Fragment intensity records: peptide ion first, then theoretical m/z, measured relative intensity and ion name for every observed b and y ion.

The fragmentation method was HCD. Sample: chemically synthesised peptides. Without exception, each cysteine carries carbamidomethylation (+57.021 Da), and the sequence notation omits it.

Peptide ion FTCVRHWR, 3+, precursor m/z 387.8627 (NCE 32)
175.1190	53	y1
249.1234	2	b2
249.6322	2	y3^2
327.6828	3	y4^2
361.1983	10	y2
377.2170	10	y5^2
457.2323	52	y6^2
498.2572	14	y3
507.7562	100	y7^2

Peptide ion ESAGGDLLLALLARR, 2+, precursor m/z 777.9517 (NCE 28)
175.1190	20	y1
217.0819	2	b2
331.2201	2	y2
402.2572	3	y3
463.3189	3	y8^2
515.3412	2	y4
517.1889	3	b6
519.8610	100	y9^2
577.3744	2	y10^2
605.8851	2	y11^2
628.4253	4	y5
630.2729	4	b7
634.3959	5	y12^2
669.9144	8	y13^2
699.4624	5	y6
713.4304	52	y14^2
743.3570	5	b8
812.5465	5	y7
856.4411	2	b9
925.6306	3	y8
927.4782	2	b10
1038.7146	1	y9
1040.5623	2	b11
1380.7845	11	b14

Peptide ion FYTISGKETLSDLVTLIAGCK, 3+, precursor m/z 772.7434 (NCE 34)
147.1128	22	y1
307.1435	27	y2
311.1390	31	b2
364.1649	44	y3
412.1867	23	b3
435.2020	63	y4
548.2861	49	y5
661.3702	44	y6
760.4055	13	y14^2
762.4178	100	y7
861.4863	65	y8
1003.5455	14	y19^2
1027.5095	18	b9
1085.5587	14	b20^2
1140.5935	13	b10
1176.6293	20	y11
1342.6525	19	b12

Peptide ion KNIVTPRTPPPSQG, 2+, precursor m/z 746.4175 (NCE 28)
204.0979	10	y2
243.1452	20	b2
356.2292	38	b3
388.1827	9	y4
455.2976	36	b4
485.2354	20	y5
519.2723	1	y10^2
552.8298	17	b10^2
556.3453	34	b5
568.8066	2	y11^2
582.2882	42	y6
601.3562	13	b11^2
644.8723	19	b12^2
653.3981	9	b6
682.3701	5	y13^2
683.3359	4	y7
708.9016	40	b13^2
809.4992	5	b7
839.4370	2	y8
910.5469	27	b8
936.4897	100	y9
1007.5997	3	b9
1037.5375	86	y10
1104.6523	5	b10
1136.6058	61	y11
1249.6899	29	y12
1288.7372	9	b12
1363.7328	21	y13

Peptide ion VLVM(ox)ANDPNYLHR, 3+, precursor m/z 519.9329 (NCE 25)
156.5926	1	y2^2
175.1190	6	y1
213.1346	1	y3^2
213.1598	49	b2
294.6663	2	y4^2
312.1779	10	y2
312.2282	6	b3
351.6877	1	y5^2
400.2141	57	y6^2
425.2619	13	y3
457.7276	2	y7^2
459.2636	4	b4
514.7490	7	y8^2
530.3007	2	b5
550.2676	22	y9^2
588.3253	10	y4
623.7853	57	y10^2
644.3436	1	b6
673.3195	100	y11^2
692.3399	1	b12^2
702.3682	5	y5
729.8616	15	y12^2
759.3705	11	b7
799.4210	22	y6
856.4233	1	b8
914.4479	3	y7
970.4662	2	b9
1028.4908	3	y8
1099.5280	7	y9
1133.5295	1	b10
1246.5634	1	y10

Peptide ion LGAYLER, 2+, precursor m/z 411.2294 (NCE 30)
171.1128	27	b2
175.1190	14	y1
242.1499	6	b3
290.6581	1	y4^2
304.1616	5	y2
326.1767	1	y5^2
405.2133	2	b4
417.2456	18	y3
580.3090	26	y4
651.3461	35	y5
708.3675	100	y6

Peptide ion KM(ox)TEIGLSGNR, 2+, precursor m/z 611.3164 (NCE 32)
175.1190	24	y1
276.1376	13	b2
346.1833	7	y3
377.1853	3	b3
433.2154	16	y4
546.2994	11	y5
603.3209	90	y6
716.4050	53	y7
789.4175	7	b7
845.4476	28	y8
946.4952	100	y9
1093.5306	29	y10

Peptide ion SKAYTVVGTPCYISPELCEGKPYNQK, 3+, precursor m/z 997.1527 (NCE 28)
147.1128	6	y1
216.1343	41	b2
275.1714	6	y2
287.1714	26	b3
389.2143	18	y3
389.2163	18	y6^2
417.7271	3	y7^2
450.2347	26	b4
551.2824	15	b5
552.2776	6	y4
562.2637	6	y9^2
582.7896	4	b11^2
618.8057	16	y10^2
649.3304	99	y5
650.3508	74	b6
664.3212	6	b12^2
731.8534	69	y12^2
749.4192	58	b7
764.3792	9	b14^2
775.3694	41	y13^2
777.4254	5	y6
806.4407	12	b8
831.9114	9	y14^2
834.4468	30	y7
907.4883	52	b9
913.4431	7	y15^2
963.4894	16	y8
993.4584	4	y16^2
1041.9847	100	y17^2
1078.5056	4	b19^2
1092.5087	19	y18^2
1121.0194	63	y19^2
1123.5200	30	y9
1164.5718	13	b11
1170.5536	56	y20^2
1171.0637	65	b21^2
1220.0878	21	y21^2
1236.6041	15	y10
1270.6116	23	y22^2
1327.6351	14	b12
1352.1433	14	y23^2
1365.6467	4	y11
1387.6619	13	y24^2
1440.7191	14	b13
1462.6995	68	y12
1527.7512	13	b14
1549.7316	50	y13
1662.8156	10	y14

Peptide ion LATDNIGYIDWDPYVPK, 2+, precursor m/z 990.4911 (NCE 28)
147.1128	6	y1
185.1284	7	b2
244.1656	100	y2
343.2340	6	y3
515.2460	20	b5
603.3501	51	y5
628.3301	29	b6
718.3770	7	y6
904.4564	15	y7
961.4989	7	b9
1019.4833	23	y8
1132.5674	18	y9
1295.6306	7	y10
1352.6521	35	y11

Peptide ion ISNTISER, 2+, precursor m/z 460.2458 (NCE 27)
175.1190	5	y1
201.1234	26	b2
303.1663	1	y5^2
304.1616	2	y2
315.1663	2	b3
360.1878	2	y6^2
391.1936	28	y3
403.7038	1	y7^2
416.2140	5	b4
504.2776	29	y4
529.2980	1	b5
605.3253	27	y5
616.3301	1	b6
719.3682	74	y6
806.4003	100	y7

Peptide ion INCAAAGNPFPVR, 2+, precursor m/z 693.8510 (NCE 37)
175.1190	34	y1
228.1343	51	b2
274.1874	4	y2
371.2401	57	y3
388.1649	26	b3
459.2020	2	b4
518.3085	7	y4
530.2391	3	b5
615.3613	84	y5
729.4042	15	y6
786.4257	81	y7
857.4628	87	y8
928.4999	100	y9
999.5370	66	y10
1159.5677	42	y11
1273.6106	7	y12